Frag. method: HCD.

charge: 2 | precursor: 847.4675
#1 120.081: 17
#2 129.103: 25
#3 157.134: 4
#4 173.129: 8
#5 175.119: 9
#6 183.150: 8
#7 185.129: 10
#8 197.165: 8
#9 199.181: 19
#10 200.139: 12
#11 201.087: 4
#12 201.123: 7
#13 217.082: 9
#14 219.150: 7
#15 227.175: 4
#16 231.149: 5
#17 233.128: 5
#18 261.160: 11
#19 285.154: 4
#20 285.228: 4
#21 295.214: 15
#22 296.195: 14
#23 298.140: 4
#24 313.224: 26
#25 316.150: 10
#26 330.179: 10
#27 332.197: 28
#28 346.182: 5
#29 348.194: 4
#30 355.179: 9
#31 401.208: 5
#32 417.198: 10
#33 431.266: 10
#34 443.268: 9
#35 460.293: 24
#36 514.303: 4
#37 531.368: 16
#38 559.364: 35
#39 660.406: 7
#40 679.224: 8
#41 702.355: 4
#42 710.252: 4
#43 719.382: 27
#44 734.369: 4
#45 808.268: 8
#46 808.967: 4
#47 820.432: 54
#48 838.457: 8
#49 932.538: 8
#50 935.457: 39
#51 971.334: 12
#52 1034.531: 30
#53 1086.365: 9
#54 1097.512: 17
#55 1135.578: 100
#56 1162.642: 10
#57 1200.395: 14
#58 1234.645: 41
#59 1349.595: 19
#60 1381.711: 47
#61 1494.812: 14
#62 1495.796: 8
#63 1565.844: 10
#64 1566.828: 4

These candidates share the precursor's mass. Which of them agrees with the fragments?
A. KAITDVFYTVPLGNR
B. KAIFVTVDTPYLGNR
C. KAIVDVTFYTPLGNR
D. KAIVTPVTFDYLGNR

Candidate B.

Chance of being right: 99%
Peak assignments: y1 at 175.119; y3 at 346.182; y6 at 719.382; y7 at 820.432; y8 at 935.457; y9 at 1034.531; y10 at 1135.578; y11 at 1234.645; y12 at 1381.711; y13 at 1494.812; y14 at 1565.844; b2 at 200.139; b3 at 313.224; b4 at 460.293; b5 at 559.364; b6 at 660.406; y6-NH3 at 702.355; b3-H2O at 295.214; b3-NH3 at 296.195; b4-NH3 at 443.268; a3 at 285.228; a5 at 531.368; p-H2O++ at 838.457; int. AI-CO at 157.134; int. VT-CO at 173.129; int. AI at 185.129; int. VT at 201.123; int. DT at 217.082; int. IF at 261.160; int. LGN at 285.154; int. TVD-H2O at 298.140; int. TVD at 316.150; int. FVT-H2O at 330.179; int. AIF at 332.197; int. FVT at 348.194; int. TVDT at 417.198; int. AIFV at 431.266; Imm-F at 120.081